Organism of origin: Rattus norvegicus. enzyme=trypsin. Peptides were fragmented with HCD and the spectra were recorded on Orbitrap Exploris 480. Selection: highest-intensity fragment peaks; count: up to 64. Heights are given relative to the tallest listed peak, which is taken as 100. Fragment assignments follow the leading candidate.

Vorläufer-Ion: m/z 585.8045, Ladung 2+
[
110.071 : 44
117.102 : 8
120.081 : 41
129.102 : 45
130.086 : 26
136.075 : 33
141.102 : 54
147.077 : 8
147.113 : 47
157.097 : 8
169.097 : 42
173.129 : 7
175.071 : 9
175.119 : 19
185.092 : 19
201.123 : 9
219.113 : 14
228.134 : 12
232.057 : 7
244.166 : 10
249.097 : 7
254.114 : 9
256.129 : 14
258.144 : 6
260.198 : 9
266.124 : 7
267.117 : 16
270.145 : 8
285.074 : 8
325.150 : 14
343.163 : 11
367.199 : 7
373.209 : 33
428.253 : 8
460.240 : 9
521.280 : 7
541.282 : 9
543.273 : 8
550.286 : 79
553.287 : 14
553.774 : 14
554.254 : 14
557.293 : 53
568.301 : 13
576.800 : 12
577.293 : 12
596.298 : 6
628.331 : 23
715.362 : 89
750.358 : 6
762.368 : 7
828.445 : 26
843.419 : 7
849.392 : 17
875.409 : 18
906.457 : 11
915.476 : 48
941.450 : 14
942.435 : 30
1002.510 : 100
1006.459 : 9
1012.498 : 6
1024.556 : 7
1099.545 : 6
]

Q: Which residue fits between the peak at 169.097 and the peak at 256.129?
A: That is a gap of 87.032, so it matches serine (S) (residue mass 87.032).

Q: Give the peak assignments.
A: 147.11 is y1+; 373.21 is y3+; 460.24 is y4+; 557.29 is y5+; 628.33 is y6+; 715.36 is y7+; 828.45 is y8+; 915.48 is y9+; 1002.51 is y10+; 550.29 is y11++; 169.10 is b2+; 256.13 is b3+; 343.16 is b4+; 543.27 is b6+; 129.10 is y1-H2O+; 130.09 is y1-NH3+; 258.14 is y2-H2O+; 541.28 is y11-H2O++; 325.15 is b4-H2O+; 596.30 is b7-H2O+; 141.10 is a2+; 228.13 is a3+; 576.80 is precursor-H2O++; 577.29 is precursor-NH3++; 147.08 is SS-CO internal; 157.10 is PS-CO internal; 173.13 is SL-CO internal; 175.07 is SS internal; 185.09 is PS internal; 201.12 is SL internal

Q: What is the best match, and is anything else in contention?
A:
  APSSLSAPSPEK, firm